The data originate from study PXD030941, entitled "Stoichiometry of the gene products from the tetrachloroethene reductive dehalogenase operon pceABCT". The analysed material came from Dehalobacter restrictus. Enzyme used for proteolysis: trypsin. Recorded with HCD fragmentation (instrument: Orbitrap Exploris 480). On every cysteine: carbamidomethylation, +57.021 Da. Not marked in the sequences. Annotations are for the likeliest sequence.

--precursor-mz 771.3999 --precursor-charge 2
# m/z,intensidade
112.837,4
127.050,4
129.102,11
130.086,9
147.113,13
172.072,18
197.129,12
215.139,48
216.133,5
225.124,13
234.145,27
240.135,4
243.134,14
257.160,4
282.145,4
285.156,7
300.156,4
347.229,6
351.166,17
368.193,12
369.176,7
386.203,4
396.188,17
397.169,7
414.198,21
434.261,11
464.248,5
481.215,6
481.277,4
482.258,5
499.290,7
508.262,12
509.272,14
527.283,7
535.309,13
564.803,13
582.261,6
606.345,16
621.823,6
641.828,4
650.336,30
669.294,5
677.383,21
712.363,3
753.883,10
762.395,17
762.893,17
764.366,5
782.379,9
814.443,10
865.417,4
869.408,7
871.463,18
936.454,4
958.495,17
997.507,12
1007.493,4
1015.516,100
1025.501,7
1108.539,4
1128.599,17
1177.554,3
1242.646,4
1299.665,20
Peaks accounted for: 147.113 (y1); 234.145 (y2); 347.229 (y3); 434.261 (y4); 535.309 (y5); 606.345 (y6); 677.383 (y7); 814.443 (y8); 871.463 (y9); 958.495 (y10); 1015.516 (y11); 508.262 (y11++); 1128.599 (y12); 564.803 (y12++); 1242.646 (y13); 621.823 (y13++); 1299.665 (y14); 650.336 (y14++); 243.134 (b2); 300.156 (b3); 414.198 (b4); 527.283 (b5); 865.417 (b9); 936.454 (b10); 1007.493 (b11); 1108.539 (b12); 129.102 (y1-H2O); 130.086 (y1-NH3); 216.133 (y2-H2O); 997.507 (y11-H2O); 641.828 (y14-NH3++); 225.124 (b2-H2O); 282.145 (b3-H2O); 396.188 (b4-H2O); 397.169 (b4-NH3); 509.272 (b5-H2O); 1177.554 (b13-H2O); 215.139 (a2); 386.203 (a4); 499.290 (a5); 762.395 (prec-H2O++); 762.893 (prec-NH3++); 172.072 (int. GN); 285.156 (int. IGN)
Peptide: EIGNIGSGHAATSLSK
Confidence in the match: confident, 99%
Modified residues: none; Monoisotopic mass: 1540.7845 Da; Precursor error: +0.5 ppm; Explained intensity: 82%; Backbone bonds with an ion: 14 of 15; Protein match: Chemotaxis protein CheC (GQ588_11540, A0A857DIW5); Protein positions: 13-28; Organism: Dehalobacter restrictus; Measured neutral mass: 1540.785 Da